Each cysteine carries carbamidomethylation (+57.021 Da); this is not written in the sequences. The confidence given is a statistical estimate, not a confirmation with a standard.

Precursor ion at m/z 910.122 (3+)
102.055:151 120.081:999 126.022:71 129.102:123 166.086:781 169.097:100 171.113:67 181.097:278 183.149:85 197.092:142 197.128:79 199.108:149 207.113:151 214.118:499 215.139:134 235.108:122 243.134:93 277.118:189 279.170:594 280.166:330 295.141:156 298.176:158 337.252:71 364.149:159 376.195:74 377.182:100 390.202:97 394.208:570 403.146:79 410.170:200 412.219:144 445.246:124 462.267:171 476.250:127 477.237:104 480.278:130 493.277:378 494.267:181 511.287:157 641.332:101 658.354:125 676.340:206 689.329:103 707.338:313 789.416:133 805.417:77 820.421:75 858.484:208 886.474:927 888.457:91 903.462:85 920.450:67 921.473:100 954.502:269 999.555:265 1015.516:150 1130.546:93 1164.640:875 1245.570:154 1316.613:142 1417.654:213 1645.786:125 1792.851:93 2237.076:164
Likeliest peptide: VNPTVFFDITADDEPLGRVSFELF
Probability: 90%
Calculated monoisotopic mass: 2727.3432 Da | Share of listed intensity explained: 68% | Protein match: Peptidyl-prolyl cis-trans isomerase A (Ppia, P17742) | Residues: 2-25 | Species: Mus musculus
Identified fragments:
102.055 E immonium
120.081 F immonium
166.086 y1
171.113 internal LG
181.097 internal PT-H2O
197.092 b2-NH3
197.128 internal IT-H2O
199.108 internal PT
207.113 internal SF-CO
214.118 b2
215.139 internal IT
235.108 internal SF
243.134 internal EL
277.118 internal FE
279.170 y2
280.166 internal PTV-H2O
298.176 internal PTV
364.149 internal SFE
390.202 y3-H2O
394.208 b4-H2O
403.146 internal TADD
410.170 internal FFD
412.219 b4
445.246 internal PTVF
477.237 internal FDIT
493.277 b5-H2O
511.287 b5
641.332 b6-NH3
658.354 b6
707.338 internal PTVFFD
805.417 b7
920.450 b8
954.502 y8
1015.516 b9-H2O
1164.640 y10
1417.654 b13-H2O

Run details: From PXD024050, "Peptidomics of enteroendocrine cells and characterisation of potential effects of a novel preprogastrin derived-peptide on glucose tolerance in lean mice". Sample from Mus musculus. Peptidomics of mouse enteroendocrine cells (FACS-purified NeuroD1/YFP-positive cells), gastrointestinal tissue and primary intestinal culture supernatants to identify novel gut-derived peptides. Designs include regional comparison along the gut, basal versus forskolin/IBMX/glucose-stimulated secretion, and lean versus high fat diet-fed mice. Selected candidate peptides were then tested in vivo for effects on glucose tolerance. The peptides under study were measured in the absence of a protease digestion step. Analysis was carried out on Q Exactive.